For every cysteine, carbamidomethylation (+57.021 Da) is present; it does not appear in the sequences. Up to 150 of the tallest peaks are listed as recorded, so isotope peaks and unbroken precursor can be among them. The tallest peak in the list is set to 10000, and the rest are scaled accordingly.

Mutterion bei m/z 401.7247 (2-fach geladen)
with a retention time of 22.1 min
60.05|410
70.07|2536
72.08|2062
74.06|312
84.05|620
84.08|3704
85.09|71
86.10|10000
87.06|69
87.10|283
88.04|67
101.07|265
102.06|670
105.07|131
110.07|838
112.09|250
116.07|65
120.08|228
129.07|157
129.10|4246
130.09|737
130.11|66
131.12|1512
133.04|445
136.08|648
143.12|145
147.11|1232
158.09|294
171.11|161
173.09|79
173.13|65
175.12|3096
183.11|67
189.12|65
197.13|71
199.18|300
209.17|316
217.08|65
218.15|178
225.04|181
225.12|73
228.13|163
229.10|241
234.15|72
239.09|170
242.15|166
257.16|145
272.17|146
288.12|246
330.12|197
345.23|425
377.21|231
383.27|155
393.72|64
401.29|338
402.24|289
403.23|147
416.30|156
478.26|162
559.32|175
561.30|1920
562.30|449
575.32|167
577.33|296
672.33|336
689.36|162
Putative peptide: LNPTTTR
Conf.: 95%
Modifications: none
Error: +0.5 ppm
What each peak is:
- immonium P, 70.07
- immonium T, 74.06
- immonium L/I, 86.10
- immonium N, 87.06
- immonium L/I 13C, 87.10
- immonium R-NH3, 112.09
- y(1)-NH3, 158.09
- y(1), 175.12
- b(2), 228.13
- y(3), 377.21
- y(4), 478.26
- y(5), 575.32
- y(6)-NH3, 672.33
- y(6), 689.36

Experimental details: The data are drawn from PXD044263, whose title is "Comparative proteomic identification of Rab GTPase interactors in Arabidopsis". Sample organism: Arabidopsis thaliana. The sample: strain: Col-0; material: roots; treatment: naphthyl acetic acid; dose: 5 µM; time: 3 days after treatment (17 days growth); medium: 0.3x Murashige and Skoog, 1% sucrose, liquid; extract: anti-GFP co-immunoprecipitation of crosslinked microsomes. Proteins were cut into peptides with trypsin. The instrument in this experiment was Q Exactive.